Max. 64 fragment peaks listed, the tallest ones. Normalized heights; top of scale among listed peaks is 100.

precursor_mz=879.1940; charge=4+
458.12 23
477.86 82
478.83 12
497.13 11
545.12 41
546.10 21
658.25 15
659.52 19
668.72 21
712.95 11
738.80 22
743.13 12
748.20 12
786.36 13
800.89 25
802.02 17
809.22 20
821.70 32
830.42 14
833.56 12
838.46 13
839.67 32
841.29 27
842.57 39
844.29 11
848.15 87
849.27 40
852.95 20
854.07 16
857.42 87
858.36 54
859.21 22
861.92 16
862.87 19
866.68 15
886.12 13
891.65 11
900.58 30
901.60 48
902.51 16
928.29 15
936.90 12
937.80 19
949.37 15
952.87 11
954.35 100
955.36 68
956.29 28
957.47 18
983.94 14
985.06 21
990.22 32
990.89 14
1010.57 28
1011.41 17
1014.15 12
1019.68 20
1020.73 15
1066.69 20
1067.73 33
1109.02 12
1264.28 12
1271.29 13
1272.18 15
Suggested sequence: AATAPLLEAVD[+57.0215]NLSAFASNPEFSSVPAQISPEGR
Reliability: speculative
Other possibilities: [+57.0215]-AATAPLLEAVDNLSAFASNPEFSSVPAQISPEGR (speculative)
Positional isomers that this scan does not fully resolve.
Observed mass: 3512.747 Da
Fragment matches for the leading candidate: [(954.35, "y9"), (848.15, "b17-H2O(2+)"), (857.42, "y8"), (477.86, "y9(2+)"), (955.36, "y9 13C"), (858.36, "y8 13C"), (901.60, "y17(2+)"), (545.12, "y5"), (900.58, "b18(2+)"), (1010.57, "y19(2+)"), (800.89, "y15(2+)"), (458.12, "y4"), (658.25, "y6"), (786.36, "y7"), (838.46, "b9"), (936.90, "y18(2+)")]

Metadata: Peptides were produced with trypsin as the protease. The spectra were recorded with CID fragmentation. Fragment tolerance: 0.5 m/z.